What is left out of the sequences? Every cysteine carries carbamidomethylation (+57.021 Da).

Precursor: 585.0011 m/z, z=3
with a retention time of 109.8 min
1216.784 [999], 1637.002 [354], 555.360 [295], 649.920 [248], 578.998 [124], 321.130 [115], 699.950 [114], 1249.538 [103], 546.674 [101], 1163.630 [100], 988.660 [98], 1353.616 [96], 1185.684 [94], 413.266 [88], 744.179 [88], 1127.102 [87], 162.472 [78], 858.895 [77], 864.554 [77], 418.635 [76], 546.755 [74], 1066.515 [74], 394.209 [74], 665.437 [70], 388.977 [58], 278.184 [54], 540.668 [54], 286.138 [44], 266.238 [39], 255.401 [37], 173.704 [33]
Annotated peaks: 555.36 y5 | 278.18 y5(2+) | 864.55 y8 +PVI | 1216.78 y11 +PVR | 665.44 y12(2+) +L | 699.95 y13-H3PO4(2+) | 579.00 precursor-H2O(3+)
Candidate sequences:
  QQS(ph)LPVRPVIPLVAR [90%]
Modified residues: phosphorylation on S3
Theoretical neutral mass: 1751.9811 Da
Precursor error: +0.2 ppm
Intensity explained: 43%
Order not shown by the fragments: Q1-S3, P5-R7, P8-I10, P11-R15

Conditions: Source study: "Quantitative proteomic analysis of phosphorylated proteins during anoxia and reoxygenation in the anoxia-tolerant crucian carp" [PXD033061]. Organism of origin: Carassius carassius. Recorded for this sample: material: brain; extract: phosphopeptides (TiO2 enrichment). The proteins were cleaved with trypsin. Acquired on Q Exactive.